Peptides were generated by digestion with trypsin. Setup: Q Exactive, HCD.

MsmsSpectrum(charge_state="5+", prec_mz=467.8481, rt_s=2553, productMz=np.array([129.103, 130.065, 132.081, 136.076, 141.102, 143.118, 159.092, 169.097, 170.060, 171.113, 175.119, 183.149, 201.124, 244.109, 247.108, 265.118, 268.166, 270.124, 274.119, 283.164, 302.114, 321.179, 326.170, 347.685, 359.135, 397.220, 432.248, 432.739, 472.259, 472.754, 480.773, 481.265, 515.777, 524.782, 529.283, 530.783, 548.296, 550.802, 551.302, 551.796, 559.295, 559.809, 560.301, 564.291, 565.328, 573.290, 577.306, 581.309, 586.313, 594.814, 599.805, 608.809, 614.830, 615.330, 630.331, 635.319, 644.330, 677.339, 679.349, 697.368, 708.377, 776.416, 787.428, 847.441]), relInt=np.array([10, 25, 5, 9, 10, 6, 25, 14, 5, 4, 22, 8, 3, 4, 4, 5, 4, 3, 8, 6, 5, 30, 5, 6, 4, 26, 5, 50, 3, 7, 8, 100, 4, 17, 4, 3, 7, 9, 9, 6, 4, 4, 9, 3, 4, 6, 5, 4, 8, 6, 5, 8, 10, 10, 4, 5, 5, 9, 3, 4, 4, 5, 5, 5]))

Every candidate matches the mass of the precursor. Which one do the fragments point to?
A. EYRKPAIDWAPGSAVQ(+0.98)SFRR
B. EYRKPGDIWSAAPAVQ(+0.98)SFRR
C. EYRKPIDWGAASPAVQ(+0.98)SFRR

EYRKPIDWGAASPAVQ(+0.98)SFRR, option C. Looking at matched b and y ions, we get 7 for A, 10 for B and 13 for C.

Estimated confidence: 0.98
Labelled peaks:
481.265 → y8++
432.739 → y7++
321.179 → y8+++
397.220 → y6++
159.092 → W immonium
175.119 → y1
524.782 → y9++
169.097 → int. PA
141.102 → int. PA-CO
615.330 → y12-H2O++
560.301 → y10++
136.076 → Y immonium
677.339 → y5-NH3
608.809 → b10++
274.119 → int. DW-CO
548.296 → y4-NH3
472.754 → y8-NH3++
143.118 → int. AV-CO
283.164 → y4++
347.685 → y5++
573.290 → b9++
302.114 → int. DW
599.805 → b10-H2O++
635.319 → b11-H2O++
326.170 → int. PID
644.330 → b11++
847.441 → y7-NH3
265.118 → a2
577.306 → b4
559.295 → b4-H2O
359.135 → int. DWG
515.777 → y9-H2O++
244.109 → int. WG
268.166 → int. PAV
171.113 → int. AV
564.291 → b9-H2O++
472.259 → y8-H2O++